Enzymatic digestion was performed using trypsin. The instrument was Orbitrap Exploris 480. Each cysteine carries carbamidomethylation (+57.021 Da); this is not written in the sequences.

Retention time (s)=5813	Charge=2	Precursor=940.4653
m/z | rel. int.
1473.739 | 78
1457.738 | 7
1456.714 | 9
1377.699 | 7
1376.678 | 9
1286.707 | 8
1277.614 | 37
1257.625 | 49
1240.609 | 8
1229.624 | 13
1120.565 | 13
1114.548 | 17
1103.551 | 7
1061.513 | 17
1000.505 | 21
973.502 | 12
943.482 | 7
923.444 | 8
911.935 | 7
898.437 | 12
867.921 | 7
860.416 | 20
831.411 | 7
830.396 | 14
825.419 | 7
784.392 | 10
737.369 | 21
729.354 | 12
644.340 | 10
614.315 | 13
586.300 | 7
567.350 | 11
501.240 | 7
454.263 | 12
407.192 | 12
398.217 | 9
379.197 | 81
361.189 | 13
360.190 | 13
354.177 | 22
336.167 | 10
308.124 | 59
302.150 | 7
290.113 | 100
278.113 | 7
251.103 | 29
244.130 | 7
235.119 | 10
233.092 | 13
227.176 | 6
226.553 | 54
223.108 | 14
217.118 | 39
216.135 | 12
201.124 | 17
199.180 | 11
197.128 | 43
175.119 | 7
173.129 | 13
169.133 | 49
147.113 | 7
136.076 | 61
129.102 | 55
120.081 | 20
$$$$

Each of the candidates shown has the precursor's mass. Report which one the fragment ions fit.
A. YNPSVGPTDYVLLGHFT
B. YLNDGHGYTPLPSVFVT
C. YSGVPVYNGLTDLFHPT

Pick C, YSGVPVYNGLTDLFHPT.

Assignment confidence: 99%
Matched peaks:
  290.113 b3-H2O
  379.197 a4
  1473.739 y13
  136.076 immonium Y
  308.124 b3
  169.133 internal VP-CO
  197.128 internal VP
  217.118 y2
  1277.614 y11
  251.103 b2
  354.177 y3
  1000.505 y9
  737.369 y13^2
  120.081 immonium F
  1114.548 y10
  830.396 y7
  223.108 a2
  233.092 b2-H2O
  360.190 internal PVY
  729.354 y6
  407.192 b4
  336.167 y3-H2O
  235.119 internal HP
  644.340 internal PVYNGL
  398.217 internal LFH
  1456.714 y13-NH3
  1376.678 y12
  501.240 y4
  943.482 y8
  244.130 internal SGV
  278.113 internal YN